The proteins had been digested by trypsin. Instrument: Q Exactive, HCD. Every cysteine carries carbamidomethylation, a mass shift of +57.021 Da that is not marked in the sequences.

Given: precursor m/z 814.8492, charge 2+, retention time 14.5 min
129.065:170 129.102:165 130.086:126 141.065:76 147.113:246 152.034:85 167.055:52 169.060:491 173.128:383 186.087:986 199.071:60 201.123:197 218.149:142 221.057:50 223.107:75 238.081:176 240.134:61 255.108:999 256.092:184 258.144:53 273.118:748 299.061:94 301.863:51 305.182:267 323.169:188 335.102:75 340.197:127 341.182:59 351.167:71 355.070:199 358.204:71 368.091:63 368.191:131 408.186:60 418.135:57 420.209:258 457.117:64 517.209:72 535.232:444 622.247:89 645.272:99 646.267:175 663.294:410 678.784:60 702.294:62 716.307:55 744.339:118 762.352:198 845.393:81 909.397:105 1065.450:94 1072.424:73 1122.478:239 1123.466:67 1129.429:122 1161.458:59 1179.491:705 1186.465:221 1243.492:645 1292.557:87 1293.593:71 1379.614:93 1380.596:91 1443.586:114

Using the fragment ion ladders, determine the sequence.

The precursor at m/z 814.8492, charge 2+, has a neutral mass of 1627.684 Da.

In the y series, reading runs from the C-terminus and begins at water plus a proton (19.018):
y1 147.113: +128.095 = K
y2 218.149: +71.036 = A
y3 305.182: +87.033 = S
y4 420.209: +115.027 = D
y5 535.232: +115.023 = D
y6 663.294: +128.062 = Q
y7 762.352: +99.058 = V
y8 909.397: +147.045 = M(+15.99)
y9 1072.424: +163.027 = M(+31.99)
y10 1129.429: +57.005 = G
y11 1186.465: +57.036 = G
y12 1243.492: +57.027 = G
Whole peptide (MH+) minus the last y ion: 385.20 = residues left unassigned

b series, read from the N-terminus, starting from a proton (1.007):
b2 186.087: +185.080 = tentatively A + N, or G + Q, order unknown
b3 273.118: +87.031 = S

Given the precursor mass, the b ion at 273.118 and the y ion at 1243.492 break bonds that are 113.09 apart: L/I

Together the steps give [185.080]SLGGGM[Dioxidation]M[Oxidation]VQDDSAK, with each open stretch written as its mass. L stands for leucine or isoleucine, which have the same mass.

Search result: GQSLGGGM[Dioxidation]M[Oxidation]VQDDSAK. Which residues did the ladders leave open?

185.080 = GQ (calculated 185.080)
Its calculated mass is 1627.682 Da, and the precursor gives 1627.684.

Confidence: 90%
Fragment assignments: {"y1+": 147.113, "y2+": 218.149, "y3+": 305.182, "y4+": 420.209, "y5+": 535.232, "y6+": 663.294, "y7+": 762.352, "y8+": 909.397, "y9+": 1072.424, "y10+": 1129.429, "y11+": 1186.465, "y12+": 1243.492, "y12++": 622.247, "y13++": 678.784, "y14+": 1443.586, "b2+": 186.087, "b3+": 273.118, "y1-H2O+": 129.102, "y1-NH3+": 130.086, "y2-NH3+": 201.123, "y6-H2O+": 645.272, "y6-NH3+": 646.267, "y7-H2O+": 744.339, "y8-CH4SO+": 845.393, "y10-CH4SO+": 1065.450, "y12-CH4SO+": 1179.491, "y14-CH4SO+": 1379.614, "b2-NH3+": 169.060, "b3-H2O+": 255.108, "b3-NH3+": 256.092, "b4-H2O+": 368.191, "b8-H2O+": 702.294, "GM[Dioxidation] internal": 221.057, "SLG-H2O internal": 240.134, "SLG internal": 258.144, "GGGM[Dioxidation] internal": 335.102, "GM[Dioxidation]M[Oxidation] internal": 368.091}